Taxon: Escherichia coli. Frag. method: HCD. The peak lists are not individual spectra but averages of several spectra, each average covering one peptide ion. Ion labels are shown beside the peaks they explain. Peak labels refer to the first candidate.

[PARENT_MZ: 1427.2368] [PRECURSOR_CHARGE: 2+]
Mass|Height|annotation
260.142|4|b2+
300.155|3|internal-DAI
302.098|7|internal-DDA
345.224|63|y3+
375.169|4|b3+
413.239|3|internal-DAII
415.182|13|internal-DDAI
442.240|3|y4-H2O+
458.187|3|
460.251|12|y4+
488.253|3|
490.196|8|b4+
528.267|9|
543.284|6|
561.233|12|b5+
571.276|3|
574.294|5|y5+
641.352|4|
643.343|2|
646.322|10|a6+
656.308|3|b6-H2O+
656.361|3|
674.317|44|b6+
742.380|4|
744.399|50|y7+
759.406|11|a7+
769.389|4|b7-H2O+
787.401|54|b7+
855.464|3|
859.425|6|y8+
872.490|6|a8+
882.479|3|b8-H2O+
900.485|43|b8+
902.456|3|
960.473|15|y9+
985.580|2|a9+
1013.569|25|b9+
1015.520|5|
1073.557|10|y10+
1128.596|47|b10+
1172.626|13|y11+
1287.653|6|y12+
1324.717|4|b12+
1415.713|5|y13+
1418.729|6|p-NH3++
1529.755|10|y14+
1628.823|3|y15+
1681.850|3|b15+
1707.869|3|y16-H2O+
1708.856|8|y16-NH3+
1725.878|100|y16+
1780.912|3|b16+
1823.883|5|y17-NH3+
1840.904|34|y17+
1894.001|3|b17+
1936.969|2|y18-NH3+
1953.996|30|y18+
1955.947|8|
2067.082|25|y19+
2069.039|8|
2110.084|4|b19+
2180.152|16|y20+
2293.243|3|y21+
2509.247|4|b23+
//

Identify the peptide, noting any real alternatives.
MKDDAIIILDPVNQDVITDGLNN[Deamidated]GIR
Match confidence: almost certain, 99%
Alternative assignments: none found

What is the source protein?
Aspartate-semialdehyde dehydrogenase (asd, P0A9Q9), residues 103 to 128.